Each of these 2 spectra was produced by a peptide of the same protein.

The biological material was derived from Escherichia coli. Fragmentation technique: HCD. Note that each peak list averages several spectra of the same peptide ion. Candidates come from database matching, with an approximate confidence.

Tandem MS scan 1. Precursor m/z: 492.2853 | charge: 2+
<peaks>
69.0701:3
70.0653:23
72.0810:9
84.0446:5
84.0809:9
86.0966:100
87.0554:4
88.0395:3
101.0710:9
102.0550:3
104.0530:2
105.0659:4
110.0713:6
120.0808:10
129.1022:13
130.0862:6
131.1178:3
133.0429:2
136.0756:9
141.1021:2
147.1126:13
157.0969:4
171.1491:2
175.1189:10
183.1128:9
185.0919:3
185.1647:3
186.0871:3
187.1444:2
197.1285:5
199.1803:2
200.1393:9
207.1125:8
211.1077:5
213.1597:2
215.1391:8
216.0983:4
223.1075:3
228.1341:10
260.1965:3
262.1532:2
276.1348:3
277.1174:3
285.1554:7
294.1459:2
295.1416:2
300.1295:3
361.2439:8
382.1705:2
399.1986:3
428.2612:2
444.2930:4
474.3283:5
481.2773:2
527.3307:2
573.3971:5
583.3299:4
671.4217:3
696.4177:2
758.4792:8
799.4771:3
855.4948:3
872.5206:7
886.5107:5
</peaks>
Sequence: PSQNIAVVR
Est. probability: 99%
Peak labels: imm. P (70.0653) | imm. V (72.0810) | imm. Q-NH3 (84.0446) | imm. L/I (86.0966) | imm. N (87.0554) | imm. Q (101.0710) | a2 (157.0969) | y1 (175.1189) | b2 (185.0919) | int. NI-CO (200.1393) | int. SQ (216.0983) | int. NI (228.1341) | a3 (285.1554) | b3-H2O (295.1416) | y4 (444.2930) | y6 (671.4217) | y7 (799.4771) | y8 (886.5107)

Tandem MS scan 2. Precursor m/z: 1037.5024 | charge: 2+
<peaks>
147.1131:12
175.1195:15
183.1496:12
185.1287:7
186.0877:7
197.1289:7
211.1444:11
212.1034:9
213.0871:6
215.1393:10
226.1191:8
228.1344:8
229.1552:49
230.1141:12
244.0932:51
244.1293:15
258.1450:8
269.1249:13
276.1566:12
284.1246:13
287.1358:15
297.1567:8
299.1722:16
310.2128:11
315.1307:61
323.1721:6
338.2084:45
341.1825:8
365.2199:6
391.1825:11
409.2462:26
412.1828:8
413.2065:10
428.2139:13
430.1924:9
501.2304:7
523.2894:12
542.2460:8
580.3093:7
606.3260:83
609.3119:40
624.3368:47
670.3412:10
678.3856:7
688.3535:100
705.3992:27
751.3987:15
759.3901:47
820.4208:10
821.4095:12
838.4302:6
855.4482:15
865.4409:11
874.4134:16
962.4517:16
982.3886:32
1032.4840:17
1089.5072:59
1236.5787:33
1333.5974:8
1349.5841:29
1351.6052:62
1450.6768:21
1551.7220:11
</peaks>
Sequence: Q[Gln->pyro-Glu]IIANTVDFGASDAPLSDEK
Est. probability: 99%
Peak labels: y1 (147.1131) | int. PL-CO (183.1496) | int. IA (185.1287) | int. AN (186.0877) | a2 (197.1289) | int. PL (211.1444) | y2-H2O (258.1450) | int. ANT-H2O (269.1249) | y2 (276.1566) | int. DAP (284.1246) | int. ANT (287.1358) | int. IAN (299.1722) | a3 (310.2128) | b3 (338.2084) | y3 (391.1825) | b4 (409.2462) | int. PLSD (413.2065) | int. NTVD (430.1924) | b5 (523.2894) | int. PLSDE (542.2460) | b6-H2O (606.3260) | b6 (624.3368) | y6-H2O (670.3412) | y6 (688.3535) | b7-H2O (705.3992) | y7 (759.3901) | b8-H2O (820.4208) | b8-NH3 (821.4095) | b8 (838.4302) | y8 (874.4134) | y10 (1032.4840) | y11 (1089.5072) | y12 (1236.5787) | y13-H2O (1333.5974) | y13 (1351.6052) | y14 (1450.6768) | y15 (1551.7220)

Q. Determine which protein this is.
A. Phosphate-binding protein PstS (pstS, P0AG82).

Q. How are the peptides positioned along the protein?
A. QIIANTVDFGASDAPLSDEK (69-88), PSQNIAVVR (151-159).

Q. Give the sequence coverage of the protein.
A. Of 346 residues, they cover 29 (8%).